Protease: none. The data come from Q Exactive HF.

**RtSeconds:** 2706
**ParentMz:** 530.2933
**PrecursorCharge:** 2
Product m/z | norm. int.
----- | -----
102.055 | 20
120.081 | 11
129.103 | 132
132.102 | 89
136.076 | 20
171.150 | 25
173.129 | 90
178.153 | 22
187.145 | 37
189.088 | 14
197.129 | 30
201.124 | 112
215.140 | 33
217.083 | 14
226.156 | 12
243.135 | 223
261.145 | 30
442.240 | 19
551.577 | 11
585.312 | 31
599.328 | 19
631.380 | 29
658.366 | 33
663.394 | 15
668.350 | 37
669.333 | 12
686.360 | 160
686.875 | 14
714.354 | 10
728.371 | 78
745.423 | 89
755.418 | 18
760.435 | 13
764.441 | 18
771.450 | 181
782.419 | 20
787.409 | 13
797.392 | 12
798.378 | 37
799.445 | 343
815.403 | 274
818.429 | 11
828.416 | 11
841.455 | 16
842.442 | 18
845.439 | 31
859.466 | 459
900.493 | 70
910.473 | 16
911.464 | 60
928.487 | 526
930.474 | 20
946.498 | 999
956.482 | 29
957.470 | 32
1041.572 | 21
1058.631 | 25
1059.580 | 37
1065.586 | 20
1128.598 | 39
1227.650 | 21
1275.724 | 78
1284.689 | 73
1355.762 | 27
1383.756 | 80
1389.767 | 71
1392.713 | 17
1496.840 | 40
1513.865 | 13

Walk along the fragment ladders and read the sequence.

The precursor ion (m/z 530.2933, charge 2+) has a neutral mass of 1058.572 Da.

y series (read from the C-terminus; start 19.018, water plus a proton):
y1 132.102: +113.084 = L/I
y2 261.145: +129.043 = E
y? 631.380: +370.235 = residues left unassigned
y? 745.423: +114.043 = N
y? 859.466: +114.043 = N
y? 946.498: +87.032 = S
The whole peptide (MH+) lies 113.08 above the last y ion, matching L/I

The b series is read from the N-terminus and starts from a proton (1.007):
b2 201.124: +200.117 = a gap consistent with L/I + S, or T + V
b? 585.312: +384.188 = residues left unassigned
b? 686.360: +101.048 = T
b? 799.445: +113.085 = L/I
b? 928.487: +129.042 = E
Interval from the last b ion to the full peptide (MH+ less H2O): 113.08 = L/I

Given the precursor mass, the b ion at 585.312 and the y ion at 631.380 break bonds that are 156.11 apart: R

The match is ISNNRTLEL (calculated mass 1058.572 Da). The steps do not tell L from I, so the letters chosen there are not shown by the ladders.

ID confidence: 99%
Peak labels: 132.102 is y1 | 261.145 is y2 | 631.380 is y5 | 745.423 is y6 | 859.466 is y7 | 946.498 is y8 | 201.124 is b2 | 585.312 is b5 | 686.360 is b6 | 799.445 is b7 | 928.487 is b8 | 243.135 is y2-H2O | 841.455 is y7-H2O | 842.442 is y7-NH3 | 668.350 is b6-H2O | 669.333 is b6-NH3 | 782.419 is b7-NH3 | 910.473 is b8-H2O | 911.464 is b8-NH3 | 173.129 is a2 | 658.366 is a6 | 771.450 is a7 | 900.493 is a8 | 1059.580 is prec | 187.145 is int(TL-CO) | 197.129 is int(TL-H2O) | 215.140 is int(TL) | 102.055 is imm(E)